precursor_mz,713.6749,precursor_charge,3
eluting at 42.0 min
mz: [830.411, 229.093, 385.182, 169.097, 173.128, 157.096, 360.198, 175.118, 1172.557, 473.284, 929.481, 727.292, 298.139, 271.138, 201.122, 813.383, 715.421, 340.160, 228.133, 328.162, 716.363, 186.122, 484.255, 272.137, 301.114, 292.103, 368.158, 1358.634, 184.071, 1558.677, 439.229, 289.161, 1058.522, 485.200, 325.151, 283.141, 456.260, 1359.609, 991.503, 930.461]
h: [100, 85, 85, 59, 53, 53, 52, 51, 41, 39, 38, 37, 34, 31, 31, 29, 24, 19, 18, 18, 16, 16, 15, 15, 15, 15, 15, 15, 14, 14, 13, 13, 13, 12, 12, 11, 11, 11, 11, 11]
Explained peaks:
ion	m/z
y7	830.411
int NN	229.093
b3	385.182
int PA	169.097
b1	157.096
y3	360.198
y1	175.118
y10	1172.557
y4	473.284
y8	929.481
int PAE	298.139
b2	271.138
y7-NH3	813.383
int NNV	328.162
y6	716.363
b4	484.255
y2-NH3	272.137
int GEN	301.114
b3-NH3	368.158
y12	1358.634
y2	289.161
y9	1058.522
y4-NH3	456.260
Proposed peptide: (+43.01)-INNVPAEGENEVNNELANR (prob. 0.99)
Mods: carbamylation on the N-terminus; Formula: C86H139N29O35; Error: +1.9 ppm; Intensity explained: 72%; Bond coverage: 14 of 18; Protein: CYFIP-related Rac1 interactor B (CYRIB, Q9NUQ9); Taxon: Homo sapiens; Measured neutral mass: 2138.003 Da; Stretches of unproven order: P5-E7, G8-E9, N14-E15

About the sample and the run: The sample was taken from Homo sapiens. Cleavage enzyme: trypsin. Fragment ions were generated by HCD.